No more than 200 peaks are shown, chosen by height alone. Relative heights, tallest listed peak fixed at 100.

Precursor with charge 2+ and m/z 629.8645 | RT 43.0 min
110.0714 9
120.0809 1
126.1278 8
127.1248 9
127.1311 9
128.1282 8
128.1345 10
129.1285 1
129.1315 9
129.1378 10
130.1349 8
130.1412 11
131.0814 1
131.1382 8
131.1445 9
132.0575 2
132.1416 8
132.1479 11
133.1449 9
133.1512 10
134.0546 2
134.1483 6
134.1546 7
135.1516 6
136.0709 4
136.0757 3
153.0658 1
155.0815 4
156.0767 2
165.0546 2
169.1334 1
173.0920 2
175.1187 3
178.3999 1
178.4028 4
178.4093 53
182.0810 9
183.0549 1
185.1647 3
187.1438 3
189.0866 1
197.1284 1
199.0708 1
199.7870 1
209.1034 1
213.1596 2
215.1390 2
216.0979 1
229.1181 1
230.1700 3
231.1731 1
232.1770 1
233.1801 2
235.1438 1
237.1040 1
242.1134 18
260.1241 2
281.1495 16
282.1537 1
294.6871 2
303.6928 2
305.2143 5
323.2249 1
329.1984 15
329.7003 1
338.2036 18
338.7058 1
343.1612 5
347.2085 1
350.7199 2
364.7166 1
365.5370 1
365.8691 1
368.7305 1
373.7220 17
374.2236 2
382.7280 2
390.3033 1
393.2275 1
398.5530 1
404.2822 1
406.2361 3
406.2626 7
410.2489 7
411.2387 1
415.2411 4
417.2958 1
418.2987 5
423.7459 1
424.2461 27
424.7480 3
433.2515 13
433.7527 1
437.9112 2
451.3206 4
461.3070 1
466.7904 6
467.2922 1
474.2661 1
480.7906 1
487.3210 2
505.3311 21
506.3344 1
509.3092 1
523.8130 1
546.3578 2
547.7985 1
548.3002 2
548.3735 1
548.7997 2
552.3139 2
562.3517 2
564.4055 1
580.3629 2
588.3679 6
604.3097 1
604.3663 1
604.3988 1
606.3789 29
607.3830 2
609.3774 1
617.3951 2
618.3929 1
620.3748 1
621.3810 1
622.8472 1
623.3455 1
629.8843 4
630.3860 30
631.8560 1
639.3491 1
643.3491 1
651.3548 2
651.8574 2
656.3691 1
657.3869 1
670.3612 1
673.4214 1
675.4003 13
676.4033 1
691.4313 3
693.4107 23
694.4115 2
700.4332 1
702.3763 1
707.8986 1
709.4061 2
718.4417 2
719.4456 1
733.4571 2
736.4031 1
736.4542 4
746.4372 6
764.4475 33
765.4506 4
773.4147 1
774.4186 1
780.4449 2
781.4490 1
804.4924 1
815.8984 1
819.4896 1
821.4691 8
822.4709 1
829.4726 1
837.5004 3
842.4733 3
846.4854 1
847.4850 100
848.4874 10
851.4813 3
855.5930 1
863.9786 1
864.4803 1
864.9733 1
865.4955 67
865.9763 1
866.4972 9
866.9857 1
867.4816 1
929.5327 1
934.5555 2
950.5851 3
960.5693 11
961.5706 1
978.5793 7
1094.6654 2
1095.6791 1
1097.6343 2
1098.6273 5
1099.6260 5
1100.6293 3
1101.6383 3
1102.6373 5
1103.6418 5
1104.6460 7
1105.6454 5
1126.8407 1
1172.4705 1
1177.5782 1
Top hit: [TMTpro]-TVTSATIVY, 0.99
Mods: a TMTpro tag on the N-terminus | Precursor error: +0.3 ppm | Protein match: Regulator of nonsense transcripts 1 (UPF1, Q92900) | Protein's organism: Homo sapiens | Precursor neutral mass: 1257.714 Da | Specificity: one end was not made by the enzyme
Ions assigned:
- reporter ion, 126.1278
- reporter ion, 127.1248
- reporter ion, 127.1311
- reporter ion, 128.1282
- reporter ion, 128.1345
- reporter ion, 129.1285
- reporter ion, 129.1315
- reporter ion, 129.1378
- reporter ion, 130.1349
- reporter ion, 130.1412
- reporter ion, 131.1382
- reporter ion, 131.1445
- reporter ion, 132.1416
- reporter ion, 132.1479
- reporter ion, 133.1449
- reporter ion, 133.1512
- reporter ion, 134.1483
- reporter ion, 134.1546
- reporter ion, 135.1516
- imm. Y, 136.0757
- internal AT-H2O, 155.0815
- internal AT, 173.0920
- y1, 182.0810
- internal IV-CO, 185.1647
- internal TI-CO, 187.1438
- internal TS, 189.0866
- internal TI-H2O, 197.1284
- internal IV, 213.1596
- internal TI, 215.1390
- internal TSA-H2O, 242.1134
- internal TSA, 260.1241
- y2, 281.1495
- y2 iso1, 282.1537
- whole tag, 305.2143
- b1, 406.2626
- b2-H2O, 487.3210
- b2, 505.3311
- b2 iso1, 506.3344
- b3-H2O, 588.3679
- b3, 606.3789
- b3 iso1, 607.3830
- b4-H2O, 675.4003
- b4-H2O iso1, 676.4033
- b4, 693.4107
- b4 iso1, 694.4115
- a5, 736.4542
- b5-H2O, 746.4372
- b5, 764.4475
- b5 iso1, 765.4506
- a6, 837.5004
- b6-H2O, 847.4850
- b6-H2O iso1, 848.4874
- b6, 865.4955
- b6 iso1, 866.4972
- a7, 950.5851
- b7-H2O, 960.5693
- b7-H2O iso1, 961.5706
- b7, 978.5793

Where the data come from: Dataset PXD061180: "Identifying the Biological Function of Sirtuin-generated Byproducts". The sample was taken from Homo sapiens. Sample conditions: strain: HCT116; material: cell lysate; extract: soluble fraction after 48-58 °C heat gradient; multiplexed treatments: water control, O-acetyl-ADP-ribose, ADP-ribose, nicotinamide, NAD, AMP (1 mM each). Proteins were proteolysed with trypsin. Note that the data were acquired on Orbitrap Fusion Lumos with HCD fragmentation.